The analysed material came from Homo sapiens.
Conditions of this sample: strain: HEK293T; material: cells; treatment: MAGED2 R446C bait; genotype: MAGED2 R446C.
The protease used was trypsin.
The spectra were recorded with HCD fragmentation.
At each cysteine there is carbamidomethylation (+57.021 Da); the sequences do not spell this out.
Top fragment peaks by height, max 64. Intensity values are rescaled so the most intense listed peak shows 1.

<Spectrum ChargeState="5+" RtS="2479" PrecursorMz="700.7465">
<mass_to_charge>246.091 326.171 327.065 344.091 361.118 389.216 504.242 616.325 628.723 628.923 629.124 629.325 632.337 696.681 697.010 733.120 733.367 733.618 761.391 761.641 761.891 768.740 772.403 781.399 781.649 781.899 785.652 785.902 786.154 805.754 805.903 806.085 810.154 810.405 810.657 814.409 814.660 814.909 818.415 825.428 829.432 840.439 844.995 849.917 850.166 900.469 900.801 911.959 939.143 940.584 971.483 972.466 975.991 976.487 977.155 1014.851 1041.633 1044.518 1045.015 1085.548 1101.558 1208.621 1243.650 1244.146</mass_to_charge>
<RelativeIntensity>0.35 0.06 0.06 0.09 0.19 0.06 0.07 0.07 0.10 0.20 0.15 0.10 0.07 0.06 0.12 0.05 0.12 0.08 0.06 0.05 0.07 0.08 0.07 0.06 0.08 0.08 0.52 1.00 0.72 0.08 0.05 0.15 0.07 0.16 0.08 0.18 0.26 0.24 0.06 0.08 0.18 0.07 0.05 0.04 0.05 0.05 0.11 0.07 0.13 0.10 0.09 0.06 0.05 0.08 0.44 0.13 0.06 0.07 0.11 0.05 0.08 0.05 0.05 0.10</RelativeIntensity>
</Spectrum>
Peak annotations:
mz,ion
246.091,b2
326.171,internal DPL
344.091,b3-NH3
361.118,b3
389.216,y3
504.242,y4
628.723,y27^5
628.923,y27^5 isotope
629.124,y27^5 2nd isotope
629.325,y27^5 3rd isotope
632.337,y5
697.010,y17+++
772.403,y19+++
806.085,y20+++
818.415,y6
900.801,y23+++
911.959,y15++
939.143,y24+++
976.487,y16++
977.155,y25+++
1014.851,y26+++
1045.015,y17++
1085.548,y28+++
1101.558,y18++
1208.621,y20++
1244.146,y21++
Shortlist:
- NMDPLNDNVATLLHQ[Deamidated]SSDRFVAELWKDVDR - about even, 50%
- NMDPLN[Deamidated]DNVATLLHQSSDRFVAELWKDVDR - less likely, 25%
- NMDPLNDN[Deamidated]VATLLHQSSDRFVAELWKDVDR - less likely, 20%
The fragments leave the site open.
From protein: Myosin-10 (MYH10, P35580) | Residues: 595-624